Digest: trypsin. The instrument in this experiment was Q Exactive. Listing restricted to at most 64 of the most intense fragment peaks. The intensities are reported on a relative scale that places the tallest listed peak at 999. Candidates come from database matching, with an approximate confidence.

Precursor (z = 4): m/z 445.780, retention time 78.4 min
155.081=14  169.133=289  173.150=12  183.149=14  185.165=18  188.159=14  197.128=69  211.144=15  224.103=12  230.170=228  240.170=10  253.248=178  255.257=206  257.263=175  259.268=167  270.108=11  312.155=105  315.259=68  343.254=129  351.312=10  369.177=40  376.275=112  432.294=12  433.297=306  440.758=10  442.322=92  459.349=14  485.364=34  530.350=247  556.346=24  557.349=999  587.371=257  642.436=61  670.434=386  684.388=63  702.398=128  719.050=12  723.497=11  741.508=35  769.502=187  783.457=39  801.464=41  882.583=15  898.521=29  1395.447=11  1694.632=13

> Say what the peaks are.
376.275 -> y1 | 433.297 -> y2 | 530.350 -> y3 | 587.371 -> y4 | 702.398 -> y5 | 801.464 -> y6 | 898.521 -> y7 | 343.254 -> b1 | 442.322 -> b2 | 557.349 -> b3 | 670.434 -> b4 | 769.502 -> b5 | 882.583 -> b6 | 315.259 -> a1 | 642.436 -> a4 | 741.508 -> a5 | 155.081 -> internal GP | 169.133 -> internal PV-CO | 183.149 -> internal IP-CO | 197.128 -> internal PV | 211.144 -> internal IP | 270.108 -> internal N[Deamidated]GP | 312.155 -> internal PVN[Deamidated] | 369.177 -> internal PVN[Deamidated]G | 230.170 -> cleaved tag

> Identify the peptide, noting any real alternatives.
[TMT6plex]-LVDLVIPVN[Deamidated]GPGK[TMT6plex] (near certain, 99%)

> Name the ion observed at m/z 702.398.
The peak at m/z 702.398 belongs to y5, i.e. the last 5 residues (NGPGK), charge 1+.

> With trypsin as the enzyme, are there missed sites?
Zero.

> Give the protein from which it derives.
Convicilin (CVCB, P13919, Pisum sativum), residues 313 to 325 (not unique: other genes encoding it, 2).

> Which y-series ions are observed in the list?
y1, y2, y3, y4, y5, y6 and y7.